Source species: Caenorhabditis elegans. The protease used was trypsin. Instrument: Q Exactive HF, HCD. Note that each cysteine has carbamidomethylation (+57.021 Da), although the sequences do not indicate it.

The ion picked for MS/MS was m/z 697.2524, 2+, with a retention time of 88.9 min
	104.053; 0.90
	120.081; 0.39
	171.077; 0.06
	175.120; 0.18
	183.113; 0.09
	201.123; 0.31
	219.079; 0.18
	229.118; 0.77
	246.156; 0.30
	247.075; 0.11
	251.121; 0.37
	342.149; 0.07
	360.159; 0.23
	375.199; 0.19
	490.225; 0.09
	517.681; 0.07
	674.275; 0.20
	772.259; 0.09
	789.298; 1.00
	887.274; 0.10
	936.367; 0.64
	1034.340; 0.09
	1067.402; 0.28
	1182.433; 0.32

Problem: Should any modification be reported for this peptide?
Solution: Yes, the peptide bears phosphorylation on S6.

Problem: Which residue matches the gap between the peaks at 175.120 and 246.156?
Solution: Observed 71.036, residue mass 71.037, matched to alanine (A).

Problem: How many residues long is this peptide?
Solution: 11 amino acid residues.

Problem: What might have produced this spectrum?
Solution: IDMFDS[Phospho]DDEAR
Confidence: very high, 99%

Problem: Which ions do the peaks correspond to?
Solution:
789.298: y7-H3PO4
104.053: immonium M
229.118: b2
936.367: y8-H3PO4
120.081: immonium F
1182.433: y10-H3PO4
201.123: a2
246.156: y2
1067.402: y9-H3PO4
360.159: b3
674.275: y6-H3PO4
375.199: y3
175.120: y1
219.079: int. DM-CO
247.075: int. DM
887.274: y7
772.259: y6
1034.340: y8
490.225: y4
342.149: b3-H2O
517.681: y8(2+)

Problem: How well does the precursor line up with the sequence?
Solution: Taking 697.2525 as the calculated m/z, the error equals -0.2 ppm.